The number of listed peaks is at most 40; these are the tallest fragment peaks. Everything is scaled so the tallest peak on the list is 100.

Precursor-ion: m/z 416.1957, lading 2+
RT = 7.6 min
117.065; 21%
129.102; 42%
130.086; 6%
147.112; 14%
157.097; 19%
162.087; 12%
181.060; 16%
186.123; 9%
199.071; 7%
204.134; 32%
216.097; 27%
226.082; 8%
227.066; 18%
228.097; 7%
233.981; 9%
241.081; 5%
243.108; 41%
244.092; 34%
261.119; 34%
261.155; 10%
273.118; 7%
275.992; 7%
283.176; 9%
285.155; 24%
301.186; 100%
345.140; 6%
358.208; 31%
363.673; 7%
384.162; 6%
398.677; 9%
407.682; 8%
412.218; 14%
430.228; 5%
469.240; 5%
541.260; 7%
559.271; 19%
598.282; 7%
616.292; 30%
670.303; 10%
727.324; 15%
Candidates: {"SQE[Carbamidomethyl]EPGK": 0.45, "[Carbamidomethyl]-SQEEPGK": 0.15, "SQEE[Carbamidomethyl]PGK": 0.10}
Positional isomers that this scan does not fully resolve.
Peak annotations, assuming the first: 147.112 y1, 204.134 y2, 301.186 y3, 430.228 y4, 616.292 y5, 216.097 b2, 129.102 y1-H2O, 130.086 y1-NH3, 186.123 y2-H2O, 283.176 y3-H2O, 412.218 y4-H2O, 598.282 y5-H2O, 727.324 y6-NH3, 363.673 y6-H2O++, 199.071 b2-NH3, 407.682 p-NH3++

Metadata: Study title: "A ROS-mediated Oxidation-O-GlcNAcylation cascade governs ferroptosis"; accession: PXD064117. The analysed material came from Homo sapiens. FOXK2 immunoprecipitates digested by S-Trap with trypsin/LysC; OGT gel bands in-gel trypsin digested, C8 ZipTip cleanup. nanoAcquity UPLC C18 nanoLC on Orbitrap Fusion Lumos; HCD-product-dependent EThcD for FOXK2, HCD for OGT. Sample details: material: immunoprecipitated FOXK2 protein; extract: FOXK2 immunoprecipitation, S-Trap digest. The protease here was trypsin. These are HCD spectra acquired on Orbitrap Fusion Lumos.